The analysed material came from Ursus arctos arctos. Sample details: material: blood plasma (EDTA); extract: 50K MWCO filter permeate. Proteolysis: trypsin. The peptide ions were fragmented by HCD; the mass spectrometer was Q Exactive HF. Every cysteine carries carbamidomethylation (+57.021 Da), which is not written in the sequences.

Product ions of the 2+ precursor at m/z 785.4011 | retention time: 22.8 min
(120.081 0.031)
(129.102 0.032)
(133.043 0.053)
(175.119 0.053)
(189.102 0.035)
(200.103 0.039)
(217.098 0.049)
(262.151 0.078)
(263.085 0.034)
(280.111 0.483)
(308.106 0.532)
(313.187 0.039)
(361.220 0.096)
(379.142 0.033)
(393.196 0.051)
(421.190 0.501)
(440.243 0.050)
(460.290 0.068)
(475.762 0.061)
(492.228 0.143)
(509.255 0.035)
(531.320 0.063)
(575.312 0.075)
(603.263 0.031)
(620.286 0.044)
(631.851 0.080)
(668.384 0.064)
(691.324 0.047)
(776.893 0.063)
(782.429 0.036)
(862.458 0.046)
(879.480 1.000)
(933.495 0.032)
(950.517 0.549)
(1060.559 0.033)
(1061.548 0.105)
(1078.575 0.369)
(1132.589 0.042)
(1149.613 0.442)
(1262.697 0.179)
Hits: {"CFLAQAPNHAVVSR": 0.99}
Molecular formula: C68H108N22O19S | Matched intensity: 96% | Bonds covered: 12 of 13 | Residues the ladder does not order: C1-F2
Fragment assignments: immonium F 120.08, a1 133.04, y1 175.12, internal AQ 200.10, y2 262.15, a2 280.11, b2 308.11, internal LAQ 313.19, y3 361.22, a3 393.20, b3 421.19, y8(2+) 440.24, y4 460.29, y9(2+) 475.76, b4 492.23, y5 531.32, y11(2+) 575.31, b5-NH3 603.26, b5 620.29, y12(2+) 631.85, y6 668.38, b6 691.32, p-NH3(2+) 776.89, y7 782.43, y8-NH3 862.46, y8 879.48, y9-NH3 933.50, y9 950.52, y10-H2O 1060.56, y10-NH3 1061.55, y10 1078.58, y11-NH3 1132.59, y11 1149.61, y12 1262.70